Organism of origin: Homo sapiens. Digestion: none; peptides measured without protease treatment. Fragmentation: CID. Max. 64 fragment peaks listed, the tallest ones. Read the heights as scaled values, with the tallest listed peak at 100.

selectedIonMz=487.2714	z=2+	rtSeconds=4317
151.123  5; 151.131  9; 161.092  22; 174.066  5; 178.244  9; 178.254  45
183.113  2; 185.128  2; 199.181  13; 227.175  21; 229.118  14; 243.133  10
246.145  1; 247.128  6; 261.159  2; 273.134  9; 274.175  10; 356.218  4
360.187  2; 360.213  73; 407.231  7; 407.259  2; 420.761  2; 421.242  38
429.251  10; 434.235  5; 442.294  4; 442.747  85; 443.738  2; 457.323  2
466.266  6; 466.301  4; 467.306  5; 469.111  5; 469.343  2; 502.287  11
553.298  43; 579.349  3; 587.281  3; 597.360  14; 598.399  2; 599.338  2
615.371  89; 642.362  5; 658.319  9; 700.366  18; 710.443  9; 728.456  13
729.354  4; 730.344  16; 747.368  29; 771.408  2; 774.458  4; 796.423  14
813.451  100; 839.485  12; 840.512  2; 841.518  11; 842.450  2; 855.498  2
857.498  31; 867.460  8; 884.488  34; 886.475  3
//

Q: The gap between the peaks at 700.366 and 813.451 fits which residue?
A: Observed 113.085, residue mass 113.084, matched to leucine or isoleucine (L/I).

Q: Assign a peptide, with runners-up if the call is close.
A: LLPDNFIAA, 0.99

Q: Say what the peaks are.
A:
y2	161.092
a2	199.181
b2	227.175
y3	274.175
y4	421.242
b5	553.298
internal PDNFI	587.281
internal PDNFIA	658.319
b6	700.366
y7-H2O	729.354
y7-NH3	730.344
y7	747.368
b7-NH3	796.423
b7	813.451
b8-NH3	867.460
b8	884.488
Looks chimeric with: TVTTVILEV [z=2] - y2 247.128, y3 360.213, b5 502.287, b6 615.371, b7 728.456, y7 774.458, b8 857.498